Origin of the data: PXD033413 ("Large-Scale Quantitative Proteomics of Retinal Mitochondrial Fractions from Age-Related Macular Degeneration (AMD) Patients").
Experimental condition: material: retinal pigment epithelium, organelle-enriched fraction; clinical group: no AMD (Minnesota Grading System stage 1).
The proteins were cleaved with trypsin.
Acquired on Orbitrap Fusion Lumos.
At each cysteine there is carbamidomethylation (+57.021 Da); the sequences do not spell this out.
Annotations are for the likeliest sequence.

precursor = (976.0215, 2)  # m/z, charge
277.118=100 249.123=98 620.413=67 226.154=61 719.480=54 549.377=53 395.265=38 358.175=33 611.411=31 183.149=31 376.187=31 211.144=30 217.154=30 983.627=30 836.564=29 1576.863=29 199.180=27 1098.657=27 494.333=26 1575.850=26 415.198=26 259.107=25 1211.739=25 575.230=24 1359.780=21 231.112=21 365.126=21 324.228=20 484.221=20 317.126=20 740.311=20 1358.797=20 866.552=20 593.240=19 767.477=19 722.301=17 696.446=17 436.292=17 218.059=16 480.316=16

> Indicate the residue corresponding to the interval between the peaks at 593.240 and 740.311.
A difference of 147.071 is observed; it matches phenylalanine (F), residue mass 147.068.

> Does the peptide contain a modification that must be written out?
Nope.

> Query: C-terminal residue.
Residue: valine (V).

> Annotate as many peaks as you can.
217.154 is y2 +VV | 611.411 is y6 | 836.564 is y8 +PK | 983.627 is y9 +F | 1098.657 is y10 +D | 1211.739 is y11 +I | 1358.797 is y12 +F | 1575.850 is y14 +GC | 277.118 is b2 +EF | 376.187 is b3 +V | 593.240 is b5 +GC | 740.311 is b6 +F | 259.107 is b2-H2O | 358.175 is b3-H2O | 415.198 is b4-H2O | 575.230 is b5-H2O | 722.301 is b6-H2O | 249.123 is a2 | 183.149 is PL-CO internal | 211.144 is PL internal | 218.059 is GC internal | 226.154 is PK internal | 317.126 is VGC internal | 324.228 is PLI internal | 365.126 is GCF internal | 395.265 is PLIA internal | 436.292 is PKPL internal | 494.333 is PLIAV internal | 549.377 is PKPLI internal | 620.413 is PKPLIA internal | 1576.863 is y14 iso1

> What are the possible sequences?
EFVGCFIDFPKPLIAVV - very strong, 99%

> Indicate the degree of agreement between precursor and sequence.
The theoretical value, m/z 976.0235, yields a relative error of -2.1 ppm.

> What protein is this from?
Enoyl-CoA delta isomerase 2 (ECI2, O75521), residues 226 to 242.

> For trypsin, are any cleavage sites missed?
The peptide contains none.

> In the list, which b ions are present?
b2, b3, b5 and b6.